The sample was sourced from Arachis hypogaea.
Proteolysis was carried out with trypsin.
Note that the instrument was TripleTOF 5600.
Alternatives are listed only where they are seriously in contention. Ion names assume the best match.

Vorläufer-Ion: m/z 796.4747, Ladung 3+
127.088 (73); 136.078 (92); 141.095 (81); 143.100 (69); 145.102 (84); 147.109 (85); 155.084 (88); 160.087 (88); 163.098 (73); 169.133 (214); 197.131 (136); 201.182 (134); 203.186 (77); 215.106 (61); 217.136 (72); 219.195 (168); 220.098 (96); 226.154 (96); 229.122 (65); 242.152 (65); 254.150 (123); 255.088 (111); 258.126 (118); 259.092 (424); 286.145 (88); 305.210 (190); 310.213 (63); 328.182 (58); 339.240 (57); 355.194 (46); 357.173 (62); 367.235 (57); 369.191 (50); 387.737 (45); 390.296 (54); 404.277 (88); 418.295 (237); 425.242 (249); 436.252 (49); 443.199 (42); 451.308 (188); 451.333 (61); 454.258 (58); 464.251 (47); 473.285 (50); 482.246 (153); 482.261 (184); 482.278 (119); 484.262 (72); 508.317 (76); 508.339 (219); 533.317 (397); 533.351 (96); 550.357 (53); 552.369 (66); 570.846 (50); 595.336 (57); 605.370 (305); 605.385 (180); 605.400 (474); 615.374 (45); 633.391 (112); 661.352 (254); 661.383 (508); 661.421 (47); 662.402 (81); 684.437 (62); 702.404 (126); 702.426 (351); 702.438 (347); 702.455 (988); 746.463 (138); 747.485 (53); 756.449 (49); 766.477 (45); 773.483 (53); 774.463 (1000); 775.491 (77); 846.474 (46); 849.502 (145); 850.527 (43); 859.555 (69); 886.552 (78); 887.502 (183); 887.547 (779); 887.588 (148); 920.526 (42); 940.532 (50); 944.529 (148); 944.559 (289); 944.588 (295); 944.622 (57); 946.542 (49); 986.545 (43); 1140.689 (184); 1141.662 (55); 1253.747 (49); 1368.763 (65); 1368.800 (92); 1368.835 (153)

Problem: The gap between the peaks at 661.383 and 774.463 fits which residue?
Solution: Between the peaks lies a gap of 113.080, matching leucine or isoleucine (L/I), for which the residue mass is 113.084.

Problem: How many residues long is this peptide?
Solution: The peptide has 17 residues.

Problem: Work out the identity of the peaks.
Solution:
mz,ion
508.339,y2
605.385,y3
702.438,y4
849.502,y5
418.295,b1
533.317,b2
661.383,b3
774.463,b4
887.547,b5
944.559,b6
1140.689,b8
1368.800,b10
615.374,y9-H2O²⁺
756.449,b4-H2O
390.296,a1
633.391,a3
746.463,a4
859.555,a5
254.150,internal GPV
310.213,internal PVL
357.173,internal DQI
367.235,internal IGPV
305.210,tag ion

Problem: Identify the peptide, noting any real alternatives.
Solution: (itraq8)-IDQIIGPVLDVAFPPGK(itraq8)
Certainty: 99%
Close rivals: none in contention

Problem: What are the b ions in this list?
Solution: b1, b2, b3, b4, b5, b6, b8 and b10.

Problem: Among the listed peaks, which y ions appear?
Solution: y2, y3, y4 and y5.

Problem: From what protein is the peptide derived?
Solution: H(+)-transporting two-sector ATPase (Ahy_A08g038872, A0A445BUJ9), residues 23 to 39; it is shared, with other genes numbering 4.

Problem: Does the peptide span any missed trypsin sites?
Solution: Count: 0.